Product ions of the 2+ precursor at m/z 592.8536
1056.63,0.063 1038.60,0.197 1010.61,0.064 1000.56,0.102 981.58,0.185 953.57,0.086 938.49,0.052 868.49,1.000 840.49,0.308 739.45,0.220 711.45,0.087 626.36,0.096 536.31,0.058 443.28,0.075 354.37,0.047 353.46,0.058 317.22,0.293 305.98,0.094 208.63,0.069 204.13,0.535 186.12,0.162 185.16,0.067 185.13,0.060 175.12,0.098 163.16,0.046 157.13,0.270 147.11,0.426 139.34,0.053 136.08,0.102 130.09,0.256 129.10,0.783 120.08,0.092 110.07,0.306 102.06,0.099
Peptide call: IADRLGLELGK
Assignment confidence: confident, 99%
Formula: C52H93N15O16; Mass error: +0.1 ppm; Backbone bonds with an ion: 8 of 10; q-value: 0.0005; Precursor neutral mass: 1183.693 Da
Peak identities: 102.06 (immonium E), 129.10 (y1-H2O), 130.09 (y1-NH3), 147.11 (y1), 157.13 (a2), 185.13 (b2), 186.12 (y2-H2O), 204.13 (y2), 317.22 (y3), 443.28 (y8++), 536.31 (y10++), 626.36 (b6), 711.45 (y7-H2O), 739.45 (b7), 868.49 (b8), 981.58 (b9), 1000.56 (y9), 1010.61 (a10), 1038.60 (b10)

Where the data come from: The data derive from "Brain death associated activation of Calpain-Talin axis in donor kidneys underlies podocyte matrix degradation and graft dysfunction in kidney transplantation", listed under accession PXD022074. The sample derives from Homo sapiens. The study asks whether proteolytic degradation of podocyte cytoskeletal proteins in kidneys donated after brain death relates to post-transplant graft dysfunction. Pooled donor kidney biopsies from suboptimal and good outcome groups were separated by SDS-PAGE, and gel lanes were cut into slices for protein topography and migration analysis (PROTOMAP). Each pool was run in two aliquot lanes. Conditions of this sample: run type: fraction series; material: kidney cortex biopsy, pooled; fraction: gel slice 16. The peptides result from digestion with trypsin. Spectra from Q Exactive HF.